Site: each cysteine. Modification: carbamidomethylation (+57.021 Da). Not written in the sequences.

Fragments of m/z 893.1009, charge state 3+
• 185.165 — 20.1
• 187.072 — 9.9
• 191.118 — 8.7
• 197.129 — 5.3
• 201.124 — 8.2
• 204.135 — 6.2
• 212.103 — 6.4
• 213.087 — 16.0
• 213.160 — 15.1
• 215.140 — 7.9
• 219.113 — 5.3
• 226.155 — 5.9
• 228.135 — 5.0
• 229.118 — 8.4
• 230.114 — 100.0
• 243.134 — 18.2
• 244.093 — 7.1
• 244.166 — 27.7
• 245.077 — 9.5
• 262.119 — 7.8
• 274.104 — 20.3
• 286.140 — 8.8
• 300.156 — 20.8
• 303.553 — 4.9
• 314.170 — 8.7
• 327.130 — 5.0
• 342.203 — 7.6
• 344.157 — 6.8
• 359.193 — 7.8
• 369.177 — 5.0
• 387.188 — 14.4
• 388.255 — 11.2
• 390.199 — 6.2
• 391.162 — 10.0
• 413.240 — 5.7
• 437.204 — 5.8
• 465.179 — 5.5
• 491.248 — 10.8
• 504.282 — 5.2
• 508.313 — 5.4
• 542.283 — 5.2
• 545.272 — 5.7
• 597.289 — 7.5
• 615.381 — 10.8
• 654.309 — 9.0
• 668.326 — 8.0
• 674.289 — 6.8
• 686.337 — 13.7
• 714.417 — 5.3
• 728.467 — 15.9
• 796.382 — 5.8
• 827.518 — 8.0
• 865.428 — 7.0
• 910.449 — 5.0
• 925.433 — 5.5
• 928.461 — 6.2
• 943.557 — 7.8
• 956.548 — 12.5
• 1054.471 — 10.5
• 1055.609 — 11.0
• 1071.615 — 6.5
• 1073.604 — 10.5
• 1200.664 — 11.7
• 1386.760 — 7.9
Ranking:
  AFETEDAIQNGADEIDMVINIGALK	good
Mods: none | Mass error: -5.4 ppm | Cleavages seen: 5 of 24 | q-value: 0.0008
Labelled peaks:
• 185.165 — 20.1 n/a
• 187.072 — 9.9 n/a
• 191.118 — 8.7 a2
• 197.129 — 5.3 n/a
• 201.124 — 8.2 n/a
• 204.135 — 6.2 n/a
• 212.103 — 6.4 n/a
• 213.087 — 16.0 n/a
• 213.160 — 15.1 n/a
• 215.140 — 7.9 n/a
• 219.113 — 5.3 b2
• 226.155 — 5.9 n/a
• 228.135 — 5.0 n/a
• 229.118 — 8.4 n/a
• 230.114 — 100.0 n/a
• 243.134 — 18.2 n/a
• 244.093 — 7.1 n/a
• 244.166 — 27.7 n/a
• 245.077 — 9.5 n/a
• 262.119 — 7.8 n/a
• 274.104 — 20.3 n/a
• 286.140 — 8.8 n/a
• 300.156 — 20.8 n/a
• 303.553 — 4.9 n/a
• 314.170 — 8.7 n/a
• 327.130 — 5.0 n/a
• 342.203 — 7.6 n/a
• 344.157 — 6.8 n/a
• 359.193 — 7.8 n/a
• 369.177 — 5.0 n/a
• 387.188 — 14.4 n/a
• 388.255 — 11.2 y4
• 390.199 — 6.2 n/a
• 391.162 — 10.0 n/a
• 413.240 — 5.7 n/a
• 437.204 — 5.8 n/a
• 465.179 — 5.5 n/a
• 491.248 — 10.8 n/a
• 504.282 — 5.2 n/a
• 508.313 — 5.4 n/a
• 542.283 — 5.2 n/a
• 545.272 — 5.7 n/a
• 597.289 — 7.5 n/a
• 615.381 — 10.8 y6
• 654.309 — 9.0 n/a
• 668.326 — 8.0 n/a
• 674.289 — 6.8 n/a
• 686.337 — 13.7 n/a
• 714.417 — 5.3 n/a
• 728.467 — 15.9 y7
• 796.382 — 5.8 n/a
• 827.518 — 8.0 n/a
• 865.428 — 7.0 n/a
• 910.449 — 5.0 n/a
• 925.433 — 5.5 n/a
• 928.461 — 6.2 n/a
• 943.557 — 7.8 n/a
• 956.548 — 12.5 n/a
• 1054.471 — 10.5 n/a
• 1055.609 — 11.0 n/a
• 1071.615 — 6.5 n/a
• 1073.604 — 10.5 y10
• 1200.664 — 11.7 n/a
• 1386.760 — 7.9 n/a

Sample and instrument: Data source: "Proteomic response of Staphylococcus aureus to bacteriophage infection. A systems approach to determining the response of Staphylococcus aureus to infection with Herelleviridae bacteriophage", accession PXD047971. The sample was prepared from Staphylococcus aureus. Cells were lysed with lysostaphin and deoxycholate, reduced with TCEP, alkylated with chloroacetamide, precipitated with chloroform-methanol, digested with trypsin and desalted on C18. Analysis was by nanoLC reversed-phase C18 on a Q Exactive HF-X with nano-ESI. Experimental condition: strain: SA191REV (sequence type 239); material: cells; medium: LB. The peptides result from digestion with trypsin.